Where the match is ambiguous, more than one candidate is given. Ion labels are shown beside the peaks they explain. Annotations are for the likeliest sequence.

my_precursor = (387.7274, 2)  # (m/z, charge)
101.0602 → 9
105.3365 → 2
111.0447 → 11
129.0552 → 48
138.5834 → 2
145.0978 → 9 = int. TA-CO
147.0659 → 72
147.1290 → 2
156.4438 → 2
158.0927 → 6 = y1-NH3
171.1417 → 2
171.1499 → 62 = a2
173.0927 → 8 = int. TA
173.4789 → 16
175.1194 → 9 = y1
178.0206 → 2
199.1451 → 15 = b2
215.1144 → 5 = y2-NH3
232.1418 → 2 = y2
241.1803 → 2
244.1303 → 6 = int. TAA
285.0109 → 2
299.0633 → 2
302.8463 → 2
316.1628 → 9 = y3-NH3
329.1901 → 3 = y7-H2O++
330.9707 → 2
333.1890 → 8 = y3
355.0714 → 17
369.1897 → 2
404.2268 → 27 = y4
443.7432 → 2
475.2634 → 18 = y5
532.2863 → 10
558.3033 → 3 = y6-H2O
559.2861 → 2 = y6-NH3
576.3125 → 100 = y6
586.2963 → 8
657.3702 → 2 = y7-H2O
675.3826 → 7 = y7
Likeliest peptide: VVTAATGR
How sure: secure, 99%
Formula: C32H59N11O11
Precursor mass error: +0.9 ppm
Matched intensity: 58%
Bonds covered: 7 of 7
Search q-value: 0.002
Protein: Phosphate regulon transcriptional regulatory protein PhoB (phoB, Q72D47)
Residues: 30-37
Taxon: Nitratidesulfovibrio vulgaris
Cleavage: one end was not made by the enzyme

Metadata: Source species: Nitratidesulfovibrio vulgaris str. Hildenborough. The sample: strain: Hildenborough DSM 644; material: whole cell pellet; treatment: no sulfamethoxazole; dose: 0 µM; medium: hydrogen, acetate, sulfate; time: day 31, late stationary phase; extract: tryptic digest of crude extract. For digestion, trypsin was used. Spectra were recorded on Orbitrap Fusion using HCD fragmentation.